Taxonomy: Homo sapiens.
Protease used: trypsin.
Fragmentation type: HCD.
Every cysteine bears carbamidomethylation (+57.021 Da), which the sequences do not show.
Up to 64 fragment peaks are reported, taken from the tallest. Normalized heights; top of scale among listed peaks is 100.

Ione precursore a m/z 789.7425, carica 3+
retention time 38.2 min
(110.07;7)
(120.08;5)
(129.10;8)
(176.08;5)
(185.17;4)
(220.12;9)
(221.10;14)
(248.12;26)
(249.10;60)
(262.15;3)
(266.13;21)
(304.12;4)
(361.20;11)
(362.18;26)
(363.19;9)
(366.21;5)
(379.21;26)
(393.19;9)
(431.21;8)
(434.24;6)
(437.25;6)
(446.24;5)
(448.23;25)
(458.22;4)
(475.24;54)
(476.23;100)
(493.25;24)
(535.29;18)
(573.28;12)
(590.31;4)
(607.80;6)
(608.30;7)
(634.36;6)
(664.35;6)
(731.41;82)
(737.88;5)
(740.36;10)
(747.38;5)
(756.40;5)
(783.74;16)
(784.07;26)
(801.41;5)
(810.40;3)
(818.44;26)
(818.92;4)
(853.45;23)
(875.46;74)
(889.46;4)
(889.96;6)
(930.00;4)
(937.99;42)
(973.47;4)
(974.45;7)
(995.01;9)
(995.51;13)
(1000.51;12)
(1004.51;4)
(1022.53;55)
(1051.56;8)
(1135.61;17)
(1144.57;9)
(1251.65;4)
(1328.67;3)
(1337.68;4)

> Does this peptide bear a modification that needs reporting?
No modifications to list.

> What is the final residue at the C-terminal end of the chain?
It is arginine (R).

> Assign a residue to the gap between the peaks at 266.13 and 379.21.
The spacing comes out at 113.08. That corresponds to leucine or isoleucine (L/I), residue mass 113.08.

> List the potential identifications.
QHLNPPGGKTSDIFGSPVTATSR
Estimated confidence: 99%

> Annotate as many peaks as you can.
imm(H)	110.07
imm(F)	120.08
b(2)-H2O	248.12
b(2)-NH3	249.10
y(2)	262.15
b(2)	266.13
int TSD	304.12
b(3)-H2O	361.20
b(3)-NH3	362.18
y(7)^2	366.21
b(3)	379.21
y(4)	434.24
int PPGGK	437.25
b(4)-H2O	475.24
b(4)-NH3	476.23
b(4)	493.25
y(5)	535.29
b(5)-NH3	573.28
b(5)	590.31
b(12)-H2O^2	607.80
b(12)-NH3^2	608.30
y(6)	634.36
b(13)-H2O^2	664.35
y(7)	731.41
b(14)-H2O^2	737.88
precursor-H2O^3	783.74
precursor-NH3^3	784.07
b(8)	801.41
b(16)-NH3^2	810.40
y(8)	818.44
b(16)^2	818.92
y(9)	875.46
y(18)^2	889.46
y(18)^2 iso1	889.96
y(19)^2	937.99
y(20)^2	995.01
y(20)^2 iso1	995.51
y(10)-H2O	1004.51
y(10)	1022.53
y(21)^2	1051.56
y(11)	1135.61
b(13)-NH3	1328.67
y(13)	1337.68

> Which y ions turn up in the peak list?
y2, y4, y5, y6, y7, y8, y9, y10, y11, y13, y18, y19, y20 and y21.